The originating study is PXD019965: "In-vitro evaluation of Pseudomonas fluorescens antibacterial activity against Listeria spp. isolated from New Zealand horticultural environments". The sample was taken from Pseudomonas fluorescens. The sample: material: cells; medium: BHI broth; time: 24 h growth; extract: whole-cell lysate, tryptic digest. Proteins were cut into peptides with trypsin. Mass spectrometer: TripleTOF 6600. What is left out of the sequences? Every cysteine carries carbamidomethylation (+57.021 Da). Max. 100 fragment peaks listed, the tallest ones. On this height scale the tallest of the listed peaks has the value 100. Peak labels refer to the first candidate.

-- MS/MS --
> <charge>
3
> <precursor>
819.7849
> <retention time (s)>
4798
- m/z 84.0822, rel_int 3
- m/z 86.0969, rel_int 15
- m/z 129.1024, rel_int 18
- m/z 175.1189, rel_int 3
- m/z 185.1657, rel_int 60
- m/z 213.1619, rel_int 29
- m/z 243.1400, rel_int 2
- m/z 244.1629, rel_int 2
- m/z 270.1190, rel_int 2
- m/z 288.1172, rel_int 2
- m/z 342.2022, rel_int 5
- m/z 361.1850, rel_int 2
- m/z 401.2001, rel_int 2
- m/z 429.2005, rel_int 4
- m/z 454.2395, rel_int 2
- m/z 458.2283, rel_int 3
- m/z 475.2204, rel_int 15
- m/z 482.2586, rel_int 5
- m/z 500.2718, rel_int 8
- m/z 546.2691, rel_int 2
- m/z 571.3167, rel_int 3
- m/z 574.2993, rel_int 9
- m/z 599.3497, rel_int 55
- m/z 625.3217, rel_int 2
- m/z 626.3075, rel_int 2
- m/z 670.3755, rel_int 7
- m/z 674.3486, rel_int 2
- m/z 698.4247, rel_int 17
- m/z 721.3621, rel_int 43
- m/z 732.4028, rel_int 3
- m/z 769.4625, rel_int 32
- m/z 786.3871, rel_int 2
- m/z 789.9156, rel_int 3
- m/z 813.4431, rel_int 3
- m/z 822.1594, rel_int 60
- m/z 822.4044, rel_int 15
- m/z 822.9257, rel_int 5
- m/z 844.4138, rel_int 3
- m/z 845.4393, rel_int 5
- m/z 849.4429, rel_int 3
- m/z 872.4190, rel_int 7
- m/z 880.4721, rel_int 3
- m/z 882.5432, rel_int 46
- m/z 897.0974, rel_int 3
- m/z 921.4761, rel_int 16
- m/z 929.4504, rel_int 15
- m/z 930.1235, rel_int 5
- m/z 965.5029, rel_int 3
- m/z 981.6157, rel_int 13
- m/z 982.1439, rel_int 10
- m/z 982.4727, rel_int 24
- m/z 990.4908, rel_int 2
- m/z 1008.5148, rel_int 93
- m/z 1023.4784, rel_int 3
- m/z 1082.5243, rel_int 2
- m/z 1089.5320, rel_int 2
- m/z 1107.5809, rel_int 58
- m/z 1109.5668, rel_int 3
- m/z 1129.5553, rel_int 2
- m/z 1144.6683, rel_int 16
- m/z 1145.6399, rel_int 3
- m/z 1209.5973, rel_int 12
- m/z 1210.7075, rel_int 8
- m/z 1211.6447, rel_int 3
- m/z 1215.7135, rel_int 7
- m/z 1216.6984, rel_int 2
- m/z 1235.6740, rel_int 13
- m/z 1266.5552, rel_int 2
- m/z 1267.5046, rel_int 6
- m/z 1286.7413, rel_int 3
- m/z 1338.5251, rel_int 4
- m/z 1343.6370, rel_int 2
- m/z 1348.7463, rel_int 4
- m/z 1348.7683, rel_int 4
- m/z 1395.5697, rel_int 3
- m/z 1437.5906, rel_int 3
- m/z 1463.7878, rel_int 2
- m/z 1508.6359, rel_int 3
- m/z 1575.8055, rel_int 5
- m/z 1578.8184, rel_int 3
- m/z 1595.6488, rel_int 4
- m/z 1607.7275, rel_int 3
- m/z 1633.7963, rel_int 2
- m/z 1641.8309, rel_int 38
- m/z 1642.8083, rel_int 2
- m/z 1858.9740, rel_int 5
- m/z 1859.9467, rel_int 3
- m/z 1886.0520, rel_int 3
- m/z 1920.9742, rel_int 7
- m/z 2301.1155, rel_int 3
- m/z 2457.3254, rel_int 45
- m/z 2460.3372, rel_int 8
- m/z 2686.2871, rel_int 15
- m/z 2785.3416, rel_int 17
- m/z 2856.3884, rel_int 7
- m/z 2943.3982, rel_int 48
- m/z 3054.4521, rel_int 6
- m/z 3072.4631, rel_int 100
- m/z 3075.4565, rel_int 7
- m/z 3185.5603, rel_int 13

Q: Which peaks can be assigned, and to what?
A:
mz,ion
175.1189,y1
599.3497,y5
698.4247,y6
769.4625,y7
882.5432,y8
981.6157,y9
1144.6683,y10
1215.7135,y11
1286.7413,y12
401.2001,b4
844.4138,b8
1575.8055,b15
880.4721,b17(2+)
1858.9740,b18
243.1400,y4-17(2+)
626.3075,b6-18
921.4761,b18-17(2+)
84.0822,imm. K-17
86.0969,imm. L/I

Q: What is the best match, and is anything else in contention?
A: {"AIDTKDAEKAQAAYVLAVPVIDR": "firm"}

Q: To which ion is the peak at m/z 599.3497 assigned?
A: The signal at m/z 599.3497 corresponds to y5, namely the last 5 residues (PVIDR), charge 1+.

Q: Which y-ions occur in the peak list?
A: y1, y5, y6, y7, y8, y9, y10, y11 and y12.

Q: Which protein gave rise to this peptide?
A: Small ribosomal subunit protein bS20 (rpsT, C3KDX1), residues 38 to 60.